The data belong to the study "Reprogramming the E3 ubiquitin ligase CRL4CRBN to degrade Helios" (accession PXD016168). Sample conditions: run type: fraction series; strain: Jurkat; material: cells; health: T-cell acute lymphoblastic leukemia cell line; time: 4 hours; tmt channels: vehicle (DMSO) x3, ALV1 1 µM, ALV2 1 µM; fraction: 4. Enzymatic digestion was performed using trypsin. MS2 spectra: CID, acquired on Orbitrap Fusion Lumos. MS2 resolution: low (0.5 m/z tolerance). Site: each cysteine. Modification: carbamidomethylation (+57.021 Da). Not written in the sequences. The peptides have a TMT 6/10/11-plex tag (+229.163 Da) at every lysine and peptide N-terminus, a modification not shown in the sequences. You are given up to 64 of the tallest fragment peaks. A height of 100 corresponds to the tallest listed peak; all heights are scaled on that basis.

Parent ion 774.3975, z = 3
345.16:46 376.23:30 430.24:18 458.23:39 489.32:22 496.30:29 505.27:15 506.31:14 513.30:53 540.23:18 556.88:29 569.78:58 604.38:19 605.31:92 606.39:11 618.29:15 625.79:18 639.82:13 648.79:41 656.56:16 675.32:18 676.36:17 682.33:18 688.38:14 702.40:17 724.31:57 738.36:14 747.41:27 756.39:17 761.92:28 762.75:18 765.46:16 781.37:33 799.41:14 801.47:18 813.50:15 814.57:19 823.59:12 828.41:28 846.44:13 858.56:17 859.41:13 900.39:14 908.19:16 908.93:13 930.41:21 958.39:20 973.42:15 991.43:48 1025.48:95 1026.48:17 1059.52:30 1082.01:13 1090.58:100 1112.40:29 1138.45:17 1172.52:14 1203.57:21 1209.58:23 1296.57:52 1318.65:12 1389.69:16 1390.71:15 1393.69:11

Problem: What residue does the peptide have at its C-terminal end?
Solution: Arginine, written R.

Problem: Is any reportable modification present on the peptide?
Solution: No, there is none to report.

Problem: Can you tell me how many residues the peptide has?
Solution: A total of 20 residues.

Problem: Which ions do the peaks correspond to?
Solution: {"540.23": "y5", "724.31": "y7 +PS", "781.37": "y8 +G", "513.30": "y10^2 +PF", "1112.40": "y11 +S", "556.88": "y11^2", "747.41": "y14^2 +YFA", "828.41": "b6", "991.43": "b7 +Y", "1138.45": "b8 +F", "569.78": "b8^2", "1209.58": "b9 +A", "605.31": "b9^2", "1296.57": "b10 +S", "648.79": "b10^2", "1393.69": "b11 +P", "799.41": "b13^2 +FG", "973.42": "b7-18", "639.82": "b10-18^2", "688.38": "b11-18^2", "761.92": "b12-18^2", "1025.48": "y10 or b18^2"}

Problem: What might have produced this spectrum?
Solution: TEPGTLYFASPFGPSPNGPR, probability 99%

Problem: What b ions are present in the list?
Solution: b6, b7, b8, b9, b10, b11 and b13.